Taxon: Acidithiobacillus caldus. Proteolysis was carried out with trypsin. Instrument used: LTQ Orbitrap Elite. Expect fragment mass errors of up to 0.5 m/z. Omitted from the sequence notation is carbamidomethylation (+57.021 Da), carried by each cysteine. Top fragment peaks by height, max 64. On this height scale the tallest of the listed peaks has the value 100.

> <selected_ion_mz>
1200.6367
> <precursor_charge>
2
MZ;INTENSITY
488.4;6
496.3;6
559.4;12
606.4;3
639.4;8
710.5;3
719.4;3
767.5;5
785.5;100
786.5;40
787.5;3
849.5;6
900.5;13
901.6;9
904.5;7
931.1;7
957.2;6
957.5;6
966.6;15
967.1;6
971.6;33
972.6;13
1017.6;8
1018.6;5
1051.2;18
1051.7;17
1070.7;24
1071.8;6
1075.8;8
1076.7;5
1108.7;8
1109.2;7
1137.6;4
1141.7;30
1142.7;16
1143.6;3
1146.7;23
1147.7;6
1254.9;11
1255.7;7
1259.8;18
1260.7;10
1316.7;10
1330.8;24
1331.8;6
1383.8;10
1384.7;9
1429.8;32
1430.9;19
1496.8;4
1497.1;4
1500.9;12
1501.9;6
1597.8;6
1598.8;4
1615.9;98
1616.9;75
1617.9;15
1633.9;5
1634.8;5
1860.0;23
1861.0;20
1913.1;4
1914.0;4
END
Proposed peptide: IADGIAPEHLELAVADPEALLDK
Posterior probability: 99%
Error: +0.2 ppm | Explained intensity: 83% | Cleavages seen: 14 of 22 | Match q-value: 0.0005 | Protein: Histidinol dehydrogenase (hisD, A0A1E7YM99) | Location: 320-342 | Precursor neutral mass: 2399.259 Da | Order taken from the database: I1-A2, G4-A6, P7-E8, P17-E18, L20-K23
Ion assignments:
ion	m/z
y4	488.4
y5	559.4
y7	785.5
y7 isotope	786.5
y8	900.5
y8 isotope	901.6
b9	904.5
y9	971.6
y9 isotope	972.6
b10	1017.6
b10 isotope	1018.6
y20++	1051.2
y10	1070.7
y10 isotope	1071.8
y21++	1108.7
y11	1141.7
y11 isotope	1142.7
b11	1146.7
b11 isotope	1147.7
y12	1254.9
y12 isotope	1255.7
b12	1259.8
b12 isotope	1260.7
b13	1330.8
b13 isotope	1331.8
y13	1383.8
y13 isotope	1384.7
b14	1429.8
b14 isotope	1430.9
y14	1496.8
b15	1500.9
b15 isotope	1501.9
b16-H2O	1597.8
b16-H2O isotope	1598.8
b16	1615.9
b16 isotope	1616.9
y15	1633.9
y15 isotope	1634.8
y17	1860.0
y17 isotope	1861.0